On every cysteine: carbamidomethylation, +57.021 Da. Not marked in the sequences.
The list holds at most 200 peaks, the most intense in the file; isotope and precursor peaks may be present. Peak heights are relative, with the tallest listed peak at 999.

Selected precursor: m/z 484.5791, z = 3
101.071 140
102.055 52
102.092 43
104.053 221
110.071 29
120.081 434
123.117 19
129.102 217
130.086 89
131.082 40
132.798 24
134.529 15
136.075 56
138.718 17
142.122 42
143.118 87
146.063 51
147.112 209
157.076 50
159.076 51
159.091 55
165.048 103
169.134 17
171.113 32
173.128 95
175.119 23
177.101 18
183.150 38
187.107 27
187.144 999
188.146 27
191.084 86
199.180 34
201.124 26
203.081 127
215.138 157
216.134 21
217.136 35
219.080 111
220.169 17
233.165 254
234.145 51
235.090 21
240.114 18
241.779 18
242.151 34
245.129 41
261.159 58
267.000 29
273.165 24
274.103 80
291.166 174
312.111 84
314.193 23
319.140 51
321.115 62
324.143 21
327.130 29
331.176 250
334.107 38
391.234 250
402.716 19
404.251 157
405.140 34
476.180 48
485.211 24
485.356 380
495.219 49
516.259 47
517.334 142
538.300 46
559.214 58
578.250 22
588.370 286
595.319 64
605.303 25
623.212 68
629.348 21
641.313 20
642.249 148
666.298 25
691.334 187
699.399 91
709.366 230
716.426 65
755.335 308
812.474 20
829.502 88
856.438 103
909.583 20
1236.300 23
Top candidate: MSADAM[+15.9949]LQALLGSK
Reliability: 80%
Runners-up: MSADSMLQALLGSK (confidence 20%)
More than one sequence is compatible with the scan.
Observed mass: 1450.715 Da
Fragment matches, taking the likeliest candidate: y6 at 588.370, imm. M at 104.053, y1-H2O at 129.102, y1 at 147.112, y3 at 291.166, y4 at 404.251, y5 at 517.334, imm. Q at 101.071, b2 at 219.080, y7-NH3 at 699.399, y1-NH3 at 130.086, y8 at 829.502, a2 at 191.084, internal SAD at 274.103, b6 at 623.212, y7 at 716.426, b6-CH4SO at 559.214, y2 at 234.145, b5 at 476.180, internal DAM[+15.9949] at 334.107, b4 at 405.140, y2-H2O at 216.134

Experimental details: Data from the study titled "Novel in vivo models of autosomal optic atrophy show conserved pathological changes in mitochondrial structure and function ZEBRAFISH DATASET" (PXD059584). Taxonomy: Danio rerio. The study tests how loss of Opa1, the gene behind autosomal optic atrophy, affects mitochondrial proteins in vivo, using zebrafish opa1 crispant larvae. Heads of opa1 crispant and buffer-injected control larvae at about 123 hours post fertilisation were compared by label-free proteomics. The sample: material: larval heads. Protease: trypsin. Spectrometer: Q Exactive. Peaks come from MaxQuant's processed lists, in which most multiply charged fragments are given as 1+.